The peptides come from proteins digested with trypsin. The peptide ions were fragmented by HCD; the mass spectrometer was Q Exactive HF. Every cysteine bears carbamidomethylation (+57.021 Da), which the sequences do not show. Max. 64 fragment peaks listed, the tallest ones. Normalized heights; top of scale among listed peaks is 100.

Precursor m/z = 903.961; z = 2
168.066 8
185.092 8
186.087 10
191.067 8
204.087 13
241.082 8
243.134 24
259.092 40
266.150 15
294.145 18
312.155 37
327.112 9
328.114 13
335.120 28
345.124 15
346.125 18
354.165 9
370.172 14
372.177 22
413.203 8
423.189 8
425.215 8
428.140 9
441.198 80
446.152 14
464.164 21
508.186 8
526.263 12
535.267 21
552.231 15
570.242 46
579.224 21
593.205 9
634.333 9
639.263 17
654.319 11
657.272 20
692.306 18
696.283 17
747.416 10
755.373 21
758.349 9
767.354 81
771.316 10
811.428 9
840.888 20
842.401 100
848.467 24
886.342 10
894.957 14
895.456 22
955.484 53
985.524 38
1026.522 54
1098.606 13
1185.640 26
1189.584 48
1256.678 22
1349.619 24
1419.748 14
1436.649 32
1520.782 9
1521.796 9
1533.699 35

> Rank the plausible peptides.
#1 NATTYASLHTLVSLCR - near certain

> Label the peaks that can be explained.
{"y4": 535.267, "y5 +V": 634.333, "y6 +L": 747.416, "y7 +T": 848.467, "y8 +H": 985.524, "y9 +L": 1098.606, "y10 +S": 1185.640, "y11 +A": 1256.678, "y12 +Y": 1419.748, "y13 +T": 1520.782, "y14²⁺ +T": 811.428, "b2 +NA": 186.087, "b4-H2O": 370.172, "p-H2O²⁺": 894.957, "p-NH3²⁺": 895.456, "y13+i": 1521.796}
Likely also present: AGFPSCYAISTQTYSR, charge 2, m/z 904.92; its peaks: y3 425.215, y4 526.263, y5 654.319, y6 755.373, y7 842.401, y8 955.484, y9 1026.522, y10 1189.584, y11 1349.619, y12 1436.649, y13 1533.699